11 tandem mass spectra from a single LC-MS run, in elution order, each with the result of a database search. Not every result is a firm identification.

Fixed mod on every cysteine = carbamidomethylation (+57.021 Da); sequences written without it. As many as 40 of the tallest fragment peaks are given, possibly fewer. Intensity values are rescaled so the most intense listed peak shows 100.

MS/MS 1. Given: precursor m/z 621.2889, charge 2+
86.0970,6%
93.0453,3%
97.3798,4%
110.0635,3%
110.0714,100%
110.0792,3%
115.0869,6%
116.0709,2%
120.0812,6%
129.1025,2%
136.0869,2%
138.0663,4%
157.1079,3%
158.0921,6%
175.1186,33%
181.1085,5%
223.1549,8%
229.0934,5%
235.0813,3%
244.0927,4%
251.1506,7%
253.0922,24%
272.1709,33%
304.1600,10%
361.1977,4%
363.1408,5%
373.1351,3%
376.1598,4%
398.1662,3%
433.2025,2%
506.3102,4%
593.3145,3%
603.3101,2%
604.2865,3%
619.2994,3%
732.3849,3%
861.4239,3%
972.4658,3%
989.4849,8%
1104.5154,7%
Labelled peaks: 175.1186 -> y1 +R, 304.1600 -> y2 +E, 433.2025 -> y3 +E, 619.2994 -> y5 +SV, 732.3849 -> y6 +L, 861.4239 -> y7 +E, 989.4849 -> y8 +Q, 1104.5154 -> y9 +D, 253.0922 -> b2 +HD, 157.1079 -> y1-H2O, 158.0921 -> y1-NH3, 972.4658 -> y8-NH3, 235.0813 -> b2-H2O, 363.1408 -> b3-H2O, 244.0927 -> internal DQ, 373.1351 -> internal DQE, 86.0970 -> imm(L/I), 110.0714 -> imm(H)
Peptide matches: {"HDQELSVEER": "confident, 99%"}
Error: -4.1 ppm; Termini: one end was not made by the enzyme

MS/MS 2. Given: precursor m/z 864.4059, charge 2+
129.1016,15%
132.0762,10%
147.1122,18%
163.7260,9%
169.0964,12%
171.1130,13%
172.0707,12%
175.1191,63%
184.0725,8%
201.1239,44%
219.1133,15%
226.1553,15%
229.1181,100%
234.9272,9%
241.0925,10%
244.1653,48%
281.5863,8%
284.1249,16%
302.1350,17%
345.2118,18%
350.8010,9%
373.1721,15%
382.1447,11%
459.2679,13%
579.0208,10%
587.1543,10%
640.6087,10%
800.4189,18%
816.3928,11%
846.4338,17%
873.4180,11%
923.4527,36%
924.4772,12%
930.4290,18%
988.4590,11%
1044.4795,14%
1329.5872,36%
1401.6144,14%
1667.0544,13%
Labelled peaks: 175.1191 -> y1 +R, 459.2679 -> y4 +NAV, 816.3928 -> y9, 873.4180 -> y10 +G, 930.4290 -> y11 +G, 1044.4795 -> y13 +GG, 1329.5872 -> y18, 229.1181 -> b2 +VE, 201.1239 -> a2, 171.1130 -> internal VA, 172.0707 -> internal GGG
Peptide matches: {"VEVAGGGGGGGGGGGGGENAVR": "probable, 90%"}
Error: -0.6 ppm; Termini: one end was not made by the enzyme

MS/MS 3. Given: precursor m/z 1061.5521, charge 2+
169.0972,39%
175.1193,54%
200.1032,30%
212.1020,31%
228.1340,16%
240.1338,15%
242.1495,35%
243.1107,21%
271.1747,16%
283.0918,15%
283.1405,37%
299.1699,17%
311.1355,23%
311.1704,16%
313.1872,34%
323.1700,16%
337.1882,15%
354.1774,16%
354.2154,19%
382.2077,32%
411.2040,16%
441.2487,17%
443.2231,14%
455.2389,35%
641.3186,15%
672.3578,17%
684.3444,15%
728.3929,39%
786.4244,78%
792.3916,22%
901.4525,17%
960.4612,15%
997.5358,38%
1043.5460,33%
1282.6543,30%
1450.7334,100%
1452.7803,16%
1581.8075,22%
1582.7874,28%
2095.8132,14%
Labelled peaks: 175.1193 -> y1 +R, 786.4244 -> y10, 901.4525 -> y11 +D, 1282.6543 -> y15, 1450.7334 -> y17 +PA, 1581.8075 -> y18 +M, 242.1495 -> b2 +LQ, 313.1872 -> b3 +A, 441.2487 -> b5 +AG, 200.1032 -> internal AAG, 228.1340 -> internal AGV, 283.1405 -> internal APN, 299.1699 -> internal AAGV, 354.1774 -> internal APNA, 382.2077 -> internal PNAV
Peptide matches: {"LQAAGVMPAPNAVDGAAAAAAAGR picked at isotope +1": "probable, 90%"}

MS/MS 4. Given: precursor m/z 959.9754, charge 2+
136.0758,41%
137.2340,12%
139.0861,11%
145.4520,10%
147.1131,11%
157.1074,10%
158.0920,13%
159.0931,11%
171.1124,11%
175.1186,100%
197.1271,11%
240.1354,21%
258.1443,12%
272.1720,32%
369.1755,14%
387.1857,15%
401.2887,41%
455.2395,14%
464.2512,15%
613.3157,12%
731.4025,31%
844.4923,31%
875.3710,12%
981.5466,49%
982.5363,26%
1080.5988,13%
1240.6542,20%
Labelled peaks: 175.1186 -> y1 +R, 401.2887 -> y3 +LL, 731.4025 -> y7, 844.4923 -> y8 +L, 981.5466 -> y9 +H, 1080.5988 -> y10 +V, 1240.6542 -> y11 +C, 258.1443 -> b2 +KE, 387.1857 -> b3 +E, 157.1074 -> y1-H2O, 158.0920 -> y1-NH3, 240.1354 -> b2-H2O, 369.1755 -> b3-H2O, 136.0758 -> imm(Y)
Peptide matches: {"KEEYECVHLSAGDLLR": "confident, 98%"}
Error: +5.6 ppm; Termini: one end was not made by the enzyme

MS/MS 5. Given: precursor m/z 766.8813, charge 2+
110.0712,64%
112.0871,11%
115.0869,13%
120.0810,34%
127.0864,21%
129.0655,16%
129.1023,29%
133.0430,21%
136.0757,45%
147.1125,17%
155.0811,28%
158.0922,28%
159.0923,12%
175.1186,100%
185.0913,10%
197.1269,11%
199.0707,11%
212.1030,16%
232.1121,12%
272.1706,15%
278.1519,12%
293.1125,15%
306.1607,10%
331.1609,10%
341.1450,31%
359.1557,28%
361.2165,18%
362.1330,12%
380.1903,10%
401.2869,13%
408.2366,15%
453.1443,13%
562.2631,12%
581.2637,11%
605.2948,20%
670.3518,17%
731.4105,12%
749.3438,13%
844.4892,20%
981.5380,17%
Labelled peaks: 175.1186 -> y1 +R, 401.2869 -> y3 +LL, 731.4105 -> y7, 844.4892 -> y8 +L, 981.5380 -> y9 +H, 293.1125 -> b2 +YE, 453.1443 -> b3 +C, 158.0922 -> y1-NH3, 110.0712 -> imm(H), 112.0871 -> imm(R-NH3), 133.0430 -> imm(C(cam)), 136.0757 -> imm(Y)
Peptide matches: {"YECVHLSAGDLLR": "confident, 99%"}
Error: +1.8 ppm; Termini: one end was not made by the enzyme

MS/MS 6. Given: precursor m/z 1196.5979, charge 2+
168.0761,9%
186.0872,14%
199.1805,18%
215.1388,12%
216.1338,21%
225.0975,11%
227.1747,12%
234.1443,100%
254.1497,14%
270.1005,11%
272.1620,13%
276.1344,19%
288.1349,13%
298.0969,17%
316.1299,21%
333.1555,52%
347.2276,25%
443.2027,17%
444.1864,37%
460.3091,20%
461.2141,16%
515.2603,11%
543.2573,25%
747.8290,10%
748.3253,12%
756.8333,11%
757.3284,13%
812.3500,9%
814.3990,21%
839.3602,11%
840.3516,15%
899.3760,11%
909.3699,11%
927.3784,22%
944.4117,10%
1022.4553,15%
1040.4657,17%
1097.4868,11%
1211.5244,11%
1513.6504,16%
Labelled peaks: 234.1443 -> y2 +SK, 347.2276 -> y3 +I, 460.3091 -> y4 +L, 186.0872 -> b2 +QG, 333.1555 -> b3 +F, 461.2141 -> b4 +Q, 944.4117 -> b8, 216.1338 -> y2-H2O, 168.0761 -> b2-H2O, 316.1299 -> b3-NH3, 443.2027 -> b4-H2O, 444.1864 -> b4-NH3, 543.2573 -> b5-NH3, 839.3602 -> b7-H2O, 840.3516 -> b7-NH3, 927.3784 -> b8-NH3, 1040.4657 -> b9-NH3, 1097.4868 -> b10-NH3, 1211.5244 -> b12-NH3, 1513.6504 -> b16-NH3, 756.8333 -> b16-H2O^2, 757.3284 -> b16-NH3^2, 199.1805 -> internal LL-CO, 215.1388 -> internal TL, 225.0975 -> internal HS, 227.1747 -> internal LL, 254.1497 -> internal GTL-H2O, 270.1005 -> internal CH-CO, 272.1620 -> internal GTL, 276.1344 -> internal FQ, 298.0969 -> internal CH
Peptide matches: {"QGFQVCHSLGGGTGSGMGTLLISK": "probable, 90%"}
Error: +5.7 ppm; Termini: one end was not made by the enzyme

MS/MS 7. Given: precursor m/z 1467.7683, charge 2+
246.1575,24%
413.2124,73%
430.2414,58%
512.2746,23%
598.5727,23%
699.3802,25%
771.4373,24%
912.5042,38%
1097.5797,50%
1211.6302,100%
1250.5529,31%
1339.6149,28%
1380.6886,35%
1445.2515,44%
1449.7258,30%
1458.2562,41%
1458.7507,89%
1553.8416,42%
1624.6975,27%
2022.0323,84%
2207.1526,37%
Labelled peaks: 246.1575 -> y2 +AR, 430.2414 -> y4 +PS, 699.3802 -> y7 +PAT, 1097.5797 -> y11, 1380.6886 -> y14 +PGE, 2022.0323 -> y21, 1211.6302 -> y24^2 +IMR, 512.2746 -> b5, 912.5042 -> b8 +IMR, 1553.8416 -> b15, 413.2124 -> y4-NH3, 1458.2562 -> precursor-H2O^2, 1458.7507 -> precursor-NH3^2
Peptide matches: {"VPISDIMRPGSSLTVPGEGMPLPATPSAR picked at isotope +1": "probable, 90%"}

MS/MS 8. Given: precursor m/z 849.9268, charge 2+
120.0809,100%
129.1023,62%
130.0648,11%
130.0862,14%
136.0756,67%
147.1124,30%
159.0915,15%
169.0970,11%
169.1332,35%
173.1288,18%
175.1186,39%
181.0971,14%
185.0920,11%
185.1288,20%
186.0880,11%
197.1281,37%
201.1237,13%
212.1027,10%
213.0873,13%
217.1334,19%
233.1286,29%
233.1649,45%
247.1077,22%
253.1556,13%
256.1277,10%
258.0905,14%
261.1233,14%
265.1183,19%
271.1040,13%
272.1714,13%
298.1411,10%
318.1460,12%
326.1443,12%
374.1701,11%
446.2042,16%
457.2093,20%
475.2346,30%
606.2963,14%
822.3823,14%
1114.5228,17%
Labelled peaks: 147.1124 -> y1 +K, 1114.5228 -> y9, 606.2963 -> y10^2 +P, 129.1023 -> y1-H2O, 130.0862 -> y1-NH3, 233.1649 -> a2, 446.2042 -> internal LATC, 457.2093 -> internal PPFD, 120.0809 -> imm(F), 136.0756 -> imm(Y)
Peptide matches: {"FIEPPPFDLATCYK picked at isotope +1": "possible, 50%"}

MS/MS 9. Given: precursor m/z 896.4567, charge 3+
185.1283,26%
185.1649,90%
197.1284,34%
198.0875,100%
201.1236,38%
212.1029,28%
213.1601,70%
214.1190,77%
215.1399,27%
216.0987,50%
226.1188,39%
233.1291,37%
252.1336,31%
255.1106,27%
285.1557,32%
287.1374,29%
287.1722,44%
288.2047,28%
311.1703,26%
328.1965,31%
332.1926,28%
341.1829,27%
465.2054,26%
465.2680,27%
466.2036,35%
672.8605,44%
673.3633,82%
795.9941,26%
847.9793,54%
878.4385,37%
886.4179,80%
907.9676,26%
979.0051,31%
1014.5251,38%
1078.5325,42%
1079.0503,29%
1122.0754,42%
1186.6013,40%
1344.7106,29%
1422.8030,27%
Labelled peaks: 1344.7106 -> y11, 672.8605 -> y11^2, 907.9676 -> y17^2, 979.0051 -> y19^2 +AA, 1014.5251 -> y20^2 +A, 1122.0754 -> y23^2 +SGA, 216.0987 -> b3 +ASG, 287.1374 -> y2-NH3, 198.0875 -> b3-H2O, 214.1190 -> internal GVG, 285.1557 -> internal GVGA, 673.3633 -> y11^2 iso1
Peptide matches: {"ASGVGASGAAAAAAAAADSELLLEAERER picked at isotope +2": "probable, 90%"}

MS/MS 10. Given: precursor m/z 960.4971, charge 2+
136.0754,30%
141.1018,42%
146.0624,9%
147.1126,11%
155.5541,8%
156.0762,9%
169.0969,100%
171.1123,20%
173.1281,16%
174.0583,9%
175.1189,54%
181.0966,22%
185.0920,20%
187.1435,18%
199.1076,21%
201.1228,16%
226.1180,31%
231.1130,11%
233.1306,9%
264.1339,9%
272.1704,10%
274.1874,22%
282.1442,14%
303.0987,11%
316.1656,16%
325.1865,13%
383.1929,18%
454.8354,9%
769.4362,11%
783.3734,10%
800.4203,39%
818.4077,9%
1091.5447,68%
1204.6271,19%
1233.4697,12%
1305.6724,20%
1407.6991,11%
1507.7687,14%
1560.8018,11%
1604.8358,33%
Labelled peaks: 175.1189 -> y1 +R, 274.1874 -> y2 +V, 800.4203 -> y7, 1091.5447 -> y10 +GSF, 1204.6271 -> y11 +I, 1305.6724 -> y12 +T, 1507.7687 -> y14 +TT, 1604.8358 -> y15 +P, 169.0969 -> b2 +PA, 316.1656 -> b3 +F, 141.1018 -> a2, 171.1123 -> internal IG, 181.0966 -> internal PT-H2O, 199.1076 -> internal PT, 226.1180 -> internal PQ
Peptide matches: {"PAFPTTTIGSFPQTAEVR": "confident, 99%"}
Error: +0.4 ppm; Termini: one end was not made by the enzyme

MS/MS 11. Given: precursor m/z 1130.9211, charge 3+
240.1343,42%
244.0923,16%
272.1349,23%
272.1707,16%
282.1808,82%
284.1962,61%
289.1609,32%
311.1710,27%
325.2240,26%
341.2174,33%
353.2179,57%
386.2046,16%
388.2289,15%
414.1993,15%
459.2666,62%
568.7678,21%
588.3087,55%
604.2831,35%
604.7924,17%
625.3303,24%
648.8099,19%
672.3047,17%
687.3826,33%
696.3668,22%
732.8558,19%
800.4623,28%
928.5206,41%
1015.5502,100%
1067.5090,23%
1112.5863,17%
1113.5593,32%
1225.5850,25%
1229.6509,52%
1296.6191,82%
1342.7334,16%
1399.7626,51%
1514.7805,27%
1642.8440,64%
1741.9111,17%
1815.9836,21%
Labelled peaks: 289.1609 -> y2 +NR, 388.2289 -> y3 +V, 459.2666 -> y4 +A, 588.3087 -> y5 +E, 687.3826 -> y6 +V, 800.4623 -> y7 +L, 928.5206 -> y9 +GA, 1015.5502 -> y10 +S, 1229.6509 -> y12 +VD, 1342.7334 -> y13 +L, 1399.7626 -> y14 +G, 1514.7805 -> y15 +D, 1642.8440 -> y17 +GA, 1741.9111 -> y18 +V, 625.3303 -> b8, 696.3668 -> b9 +A, 1067.5090 -> b14, 1225.5850 -> b16 +SA, 1296.6191 -> b17 +A, 272.1349 -> y2-NH3, 1113.5593 -> y11-NH3, 240.1343 -> internal PAA, 244.0923 -> internal GDA, 282.1808 -> internal PAL, 284.1962 -> internal LAV, 311.1710 -> internal PAAA, 341.2174 -> internal LAVG, 353.2179 -> internal APAL, 414.1993 -> internal EAVN
Peptide matches: {"AGVSPAAAAGGDAASAAPALAVGADGLVDSGALVEAVNR picked at isotope +1": "confident, 98%"}

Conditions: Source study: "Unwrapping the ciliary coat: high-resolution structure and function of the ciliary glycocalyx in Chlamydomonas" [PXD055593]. In terms of species, the sample is from Chlamydomonas reinhardtii. The study characterises the ciliary glycocalyx of Chlamydomonas reinhardtii, whose main component is the mucin-like glycoprotein FMG1B, using cryo-EM, cryo-ET and proteomics, and compares wild type with fmg1b and fmg1a-fmg1b mutants. The runs deposited here are in-source CID LC-MS/MS analyses of isolated cilia from the wild-type strain, used to identify N-glycosites of FMG1B. Isolated cilia lysed in Tris/SDS buffer with sonication, 60 µg protein digested with trypsin and desalted; nano-LC on a 50 cm C18 column, Q Exactive HF, in-source collision-induced dissociation MS/MS for N-glycopeptide identification. Sample conditions: strain: M32; genotype: wild type; material: isolated cilia. The enzyme used for digestion was trypsin. These are HCD spectra acquired on Q Exactive HF.